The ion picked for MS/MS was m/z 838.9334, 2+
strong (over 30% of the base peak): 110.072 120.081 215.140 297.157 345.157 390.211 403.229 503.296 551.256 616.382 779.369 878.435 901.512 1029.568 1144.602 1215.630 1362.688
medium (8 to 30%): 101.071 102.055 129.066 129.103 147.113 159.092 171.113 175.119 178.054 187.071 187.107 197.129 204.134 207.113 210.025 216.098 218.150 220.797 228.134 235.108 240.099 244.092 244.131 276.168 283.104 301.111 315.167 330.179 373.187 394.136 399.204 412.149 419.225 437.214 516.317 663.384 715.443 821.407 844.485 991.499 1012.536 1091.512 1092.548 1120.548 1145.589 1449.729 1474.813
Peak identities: a_2+ at 101.071, imm E at 102.055, imm F at 120.081, b_2+ at 129.066, y_1+ at 175.119, internal AD at 187.071, internal VS at 187.107, internal SF-CO at 207.113, internal NT at 216.098, b_3+ at 228.134, internal SF at 235.108, internal DQ at 244.092, internal GVS at 244.131, y_2+ at 276.168, b_4-H2O+ at 297.157, b_4+ at 315.167, y_3-NH3+ at 373.187, y_3+ at 390.211, y_4+ at 503.296, y_5+ at 616.382, y_6+ at 715.443, y_7+ at 844.485, y_8+ at 901.512, y_9-NH3+ at 1012.536, y_9+ at 1029.568, y_10+ at 1144.602, y_11+ at 1215.630, y_12+ at 1362.688, y_13+ at 1449.729
Peptide: AGVSFADQGEVLINTR
Conf.: very strong, 99%
Modifications: none | Calculated mass: 1675.8529 Da | Precursor neutral mass: 1675.852 Da

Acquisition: Digestion protease: trypsin. Note that the instrument was Orbitrap Fusion. Where isotope peaks gave a fragment's charge, it was converted to its singly charged m/z.